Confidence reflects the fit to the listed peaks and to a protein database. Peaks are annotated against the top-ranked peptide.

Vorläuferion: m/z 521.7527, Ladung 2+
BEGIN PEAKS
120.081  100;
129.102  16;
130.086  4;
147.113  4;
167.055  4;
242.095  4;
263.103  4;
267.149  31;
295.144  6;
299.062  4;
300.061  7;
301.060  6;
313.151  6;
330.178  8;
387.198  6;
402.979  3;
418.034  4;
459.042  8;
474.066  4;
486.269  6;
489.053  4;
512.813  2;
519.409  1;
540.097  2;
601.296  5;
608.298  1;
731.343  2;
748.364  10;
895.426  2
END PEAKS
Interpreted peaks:
147.113  y1+ +K
330.178  y3+ +S[-18.0106]N
387.198  y4+ +G
486.269  y5+ +V
601.296  y6+ +D
748.364  y7+ +F
895.426  y8+ +F
295.144  b2+ +FF
129.102  y1-H2O+
130.086  y1-NH3+
313.151  y3-NH3+
731.343  y7-NH3+
267.149  a2+
263.103  internal-FD
120.081  Imm-F
Peptide candidates:
#1 FFFDVGS[-18.0106]NK	good
Modifications: dehydration on S7
Molecular formula: C51H67N11O13
Error: -1.1 ppm
Backbone bonds with an ion: 7 of 8
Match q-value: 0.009
Species: Homo sapiens
Stretches of unproven order: S7-N8

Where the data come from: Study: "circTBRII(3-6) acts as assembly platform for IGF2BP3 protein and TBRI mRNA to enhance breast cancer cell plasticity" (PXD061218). Sample: Homo sapiens. The protease used was trypsin. Instrument: Orbitrap Exploris 480; fragmentation: HCD.